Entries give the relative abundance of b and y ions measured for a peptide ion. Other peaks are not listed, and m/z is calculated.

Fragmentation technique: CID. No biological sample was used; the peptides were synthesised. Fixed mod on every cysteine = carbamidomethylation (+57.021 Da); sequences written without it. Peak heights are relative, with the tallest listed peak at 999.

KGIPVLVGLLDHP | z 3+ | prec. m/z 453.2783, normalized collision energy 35
127.068 1 y2 2+
186.124 4 b2
198.634 7 b4 2+
241.124 40 y4 2+
248.168 8 b5 2+
253.130 104 y2
297.666 149 y5 2+
299.208 34 b3
304.710 99 b6 2+
326.177 242 y6 2+
354.244 714 b7 2+
368.156 729 y3
375.711 534 y7 2+
382.755 409 b8 2+
396.261 159 b4
432.253 548 y8 2+
439.297 999 b9 2+
481.241 775 y4
495.839 858 b10 2+
530.313 38 y10 2+
553.353 140 b11 2+
594.325 216 y5
608.413 609 b6
615.366 80 y12 2+
621.882 481 b12 2+
651.346 676 y6
707.481 198 b7
750.414 88 y7
764.503 238 b8
863.499 14 y8
877.587 105 b9

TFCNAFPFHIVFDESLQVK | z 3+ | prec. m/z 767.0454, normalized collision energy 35
244.166 1 y4 2+
246.181 9 y2
249.123 27 b2
352.203 2 y6 2+
374.240 15 y3
409.154 21 b3
483.251 12 y8 2+
487.324 24 y4
523.197 19 b4
532.785 6 y9 2+
561.745 30 b9 2+
574.356 36 y5
589.327 5 y10 2+
594.234 102 b5
618.287 40 b10 2+
657.856 73 y11 2+
667.821 116 b11 2+
703.398 75 y6
731.390 37 y12 2+
741.302 120 b6
741.355 120 b12 2+
779.917 271 y13 2+
798.869 9 b13 2+
818.425 80 y7
838.355 5 b7
853.451 304 y14 2+
863.390 16 b14 2+
888.970 172 y15 2+
906.906 13 b15 2+
945.991 340 y16 2+
963.448 26 b16 2+
965.494 245 y8
985.424 16 b8
1026.006 999 y17 2+
1027.477 106 b17 2+
1064.562 96 y9
1077.012 16 b18 2+
1099.541 9 y18 2+
1122.483 6 b9
1177.646 34 y10
1235.567 7 b10
1314.705 10 y11
1334.635 11 b11
1481.703 2 b12
1558.826 15 y13
1596.730 1 b13

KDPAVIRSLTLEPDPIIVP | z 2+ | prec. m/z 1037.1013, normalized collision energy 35
328.223 1 y3
341.182 1 b3
412.219 1 b4
441.307 1 y4
511.287 5 b5
538.360 47 y5
541.322 1 b10 2+
597.864 1 b11 2+
624.372 8 b6
653.387 1 y6
662.385 5 b12 2+
710.912 1 b13 2+
750.440 34 y7
768.425 44 b14 2+
780.473 11 b7
816.951 6 b15 2+
831.495 2 y15 2+
867.505 7 b8
873.493 142 b16 2+
879.482 78 y8
915.540 86 y17 2+
930.035 523 b17 2+
973.054 2 y18 2+
979.570 999 b18 2+
992.566 15 y9
1081.636 29 b10
1093.614 5 y10
1194.720 171 b11
1206.698 1 y11
1293.730 32 y12
1323.763 186 b12
1420.816 2 b13
1449.831 5 y13
1535.843 218 b14
1562.915 5 y14
1661.984 2 y15
1733.021 1 y16
1745.980 5 b16
1830.073 34 y17
1859.064 3 b17
1958.132 1 b18

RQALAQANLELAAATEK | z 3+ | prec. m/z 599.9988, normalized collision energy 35
189.105 1 y3 2+
224.624 1 y4 2+
235.148 7 b4 2+
260.142 3 y5 2+
270.666 14 b5 2+
276.155 51 y2
285.167 8 b2
295.661 2 y6 2+
334.696 33 b6 2+
352.203 18 y7 2+
356.204 43 b3
370.214 101 b7 2+
377.203 295 y3
416.724 17 y8 2+
427.236 153 b8 2+
448.240 273 y4
469.288 169 b4
473.266 66 y9 2+
483.778 999 b9 2+
519.277 417 y5
530.288 102 y10 2+
540.325 246 b5
548.299 498 b10 2+
565.806 63 y11 2+
590.314 838 y6
604.841 48 b11 2+
629.836 40 y12 2+
640.359 595 b12 2+
665.354 38 y13 2+
668.384 168 b6
675.878 628 b13 2+
703.398 610 y7
711.397 610 b14 2+
721.896 22 y14 2+
739.421 103 b7
757.415 13 y15 2+
761.920 82 b15 2+
826.442 96 b16 2+
832.441 568 y8
853.464 134 b8
945.525 93 y9
966.548 40 b9
1059.568 53 y10
1095.591 26 b10
1130.605 24 y11
1208.675 1 b11
1258.664 1 y12
1279.712 1 b12
1350.749 1 b13
1442.785 1 y14

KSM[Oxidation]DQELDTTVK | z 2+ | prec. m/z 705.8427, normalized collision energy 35
216.134 14 b2
246.181 116 y2
347.229 81 y3
363.170 22 b3
368.153 9 b6 2+
403.219 1 y7 2+
424.695 19 b7 2+
448.277 986 y4
467.248 4 y8 2+
478.197 566 b4
482.208 47 b8 2+
563.304 227 y5
583.256 30 b10 2+
598.279 39 y10 2+
606.255 46 b5
641.795 262 y11 2+
676.388 312 y6
735.298 146 b6
805.430 222 y7
848.382 161 b7
933.489 837 y8
963.409 999 b8
1048.516 277 y9
1064.456 75 b9
1165.504 199 b10
1195.551 126 y10
1264.573 332 b11
1282.583 620 y11

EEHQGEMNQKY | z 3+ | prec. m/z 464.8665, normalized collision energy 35
182.081 313 y1
219.621 15 y3 2+
259.092 33 b2
262.609 3 b4 2+
276.642 176 y4 2+
291.119 5 b5 2+
310.176 129 y2
342.163 422 y5 2+
355.641 38 b6 2+
396.151 21 b3
421.161 163 b7 2+
435.195 31 y7 2+
438.235 328 y3
478.182 40 b8 2+
499.224 35 y8 2+
524.210 28 b4
542.212 17 b9 2+
552.278 999 y4
567.753 51 y9 2+
581.231 20 b5
606.259 127 b10 2+
632.275 8 y10 2+
683.318 328 y5
710.274 50 b6
812.361 4 y6
841.315 13 b7
869.382 2 y7
955.357 3 b8
997.441 1 y8
1083.416 8 b9

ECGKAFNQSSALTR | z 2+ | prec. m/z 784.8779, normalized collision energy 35
276.167 72 y2
290.081 34 b2
347.102 19 b3
389.251 93 y3
404.176 15 b7 2+
438.730 4 y8 2+
460.288 94 y4
468.206 4 b8 2+
475.197 32 b4
512.265 20 y9 2+
546.234 94 b5
547.320 178 y5
555.238 6 b10 2+
590.756 5 b11 2+
611.831 73 y11 2+
634.352 388 y6
640.341 245 y12 2+
647.298 48 b12 2+
693.302 110 b6
697.822 8 b13 2+
720.357 275 y13 2+
762.410 300 y7
807.345 33 b7
876.453 590 y8
935.404 31 b8
1022.436 24 b9
1023.522 835 y9
1094.559 999 y10
1109.468 20 b10
1180.505 24 b11
1222.654 25 y11
1279.675 94 y12
1293.589 33 b12
1394.637 29 b13

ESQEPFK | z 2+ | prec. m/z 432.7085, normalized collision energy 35
147.113 33 y1
217.082 14 b2
260.642 79 y4 2+
294.181 25 y2
324.671 37 y5 2+
345.140 11 b3
368.187 13 y6 2+
391.234 999 y3
474.183 44 b4
520.277 139 y4
571.236 5 b5
648.335 27 y5
718.304 33 b6
735.367 9 y6

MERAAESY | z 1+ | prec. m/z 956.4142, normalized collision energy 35
269.113 9 y2
398.156 2 y3
417.191 209 b3
469.193 11 y4
488.229 102 b4
540.230 27 y5
559.266 164 b5
688.308 999 b6
696.331 825 y6
775.340 258 b7
825.374 35 y7

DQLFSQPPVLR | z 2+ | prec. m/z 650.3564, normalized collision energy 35
244.093 118 b2
288.203 36 y2
291.192 1 y5 2+
355.221 1 y6 2+
357.177 178 b3
387.271 6 y3
398.737 1 y7 2+
472.272 2 y8 2+
484.324 22 y4
504.245 177 b4
528.814 45 y9 2+
581.377 999 y5
591.277 77 b5
709.436 119 y6
719.336 428 b6
796.468 343 y7
816.389 14 b7
913.441 1 b8
943.536 233 y8
1012.510 39 b9
1056.620 97 y9
1125.594 38 b10